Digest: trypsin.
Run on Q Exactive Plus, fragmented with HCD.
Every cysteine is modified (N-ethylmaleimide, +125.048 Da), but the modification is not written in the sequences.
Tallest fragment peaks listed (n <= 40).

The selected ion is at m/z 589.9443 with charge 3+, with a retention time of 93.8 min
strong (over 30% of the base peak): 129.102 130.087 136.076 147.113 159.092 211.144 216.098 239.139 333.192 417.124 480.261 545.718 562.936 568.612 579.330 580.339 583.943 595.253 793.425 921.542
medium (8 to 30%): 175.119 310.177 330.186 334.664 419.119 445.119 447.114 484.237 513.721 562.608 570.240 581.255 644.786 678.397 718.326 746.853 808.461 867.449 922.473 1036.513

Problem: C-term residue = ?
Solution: Residue: lysine (K).

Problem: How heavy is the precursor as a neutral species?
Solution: In daltons, 1766.811, from (m/z − 1.00728) × 3.

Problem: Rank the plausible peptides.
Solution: M[Oxidation]KAHTM[Oxidation]NEDVVFWK [99%]

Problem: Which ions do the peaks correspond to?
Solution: y1-H2O at 129.102, y1-NH3 at 130.087, y1 at 147.113, immonium W at 159.092, y2 at 333.192, y3 at 480.261, b4 at 484.237, b9++ at 545.718, precursor-CH4SO+++ at 568.612, y4 at 579.330, precursor-H2O+++ at 583.943, b10++ at 595.253, b11++ at 644.786, y5 at 678.397, b12++ at 718.326, y12++ at 746.853, y6 at 793.425, y7 at 922.473, y8 at 1036.513

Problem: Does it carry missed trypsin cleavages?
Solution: 1 missed, following K2.